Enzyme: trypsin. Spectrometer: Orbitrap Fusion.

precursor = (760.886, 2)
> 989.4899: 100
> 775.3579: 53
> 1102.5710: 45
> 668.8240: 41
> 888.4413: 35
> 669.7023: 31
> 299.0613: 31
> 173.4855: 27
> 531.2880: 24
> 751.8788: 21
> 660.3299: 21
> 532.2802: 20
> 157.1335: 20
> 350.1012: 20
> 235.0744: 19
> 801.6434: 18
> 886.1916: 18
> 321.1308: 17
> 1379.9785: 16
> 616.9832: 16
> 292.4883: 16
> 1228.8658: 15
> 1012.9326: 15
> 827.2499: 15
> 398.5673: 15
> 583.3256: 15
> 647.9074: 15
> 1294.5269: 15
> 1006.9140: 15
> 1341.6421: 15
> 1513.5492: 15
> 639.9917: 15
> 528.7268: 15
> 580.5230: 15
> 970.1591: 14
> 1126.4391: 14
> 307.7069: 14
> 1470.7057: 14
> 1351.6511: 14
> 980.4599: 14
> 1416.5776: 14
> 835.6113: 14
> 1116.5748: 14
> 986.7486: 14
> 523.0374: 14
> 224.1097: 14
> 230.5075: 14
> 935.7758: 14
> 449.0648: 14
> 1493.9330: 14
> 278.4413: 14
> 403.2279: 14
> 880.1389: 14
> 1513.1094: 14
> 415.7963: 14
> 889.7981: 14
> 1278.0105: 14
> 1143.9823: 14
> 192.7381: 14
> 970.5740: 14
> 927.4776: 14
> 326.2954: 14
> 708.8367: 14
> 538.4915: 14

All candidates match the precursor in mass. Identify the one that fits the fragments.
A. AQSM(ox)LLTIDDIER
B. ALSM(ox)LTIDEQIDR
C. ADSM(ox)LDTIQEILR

ALSM(ox)LTIDEQIDR, option B. The b and y ions that match come to 3 for A, 9 for B and 0 for C.

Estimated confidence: 99%
Fragment ions:
a2: 157.1335
y3: 403.2279
y4: 531.2880
b5: 532.2802
y5: 660.3299
y11++: 668.8240
parent-H2O++: 751.8788
y6: 775.3579
y7: 888.4413
y8: 989.4899
y9: 1102.5710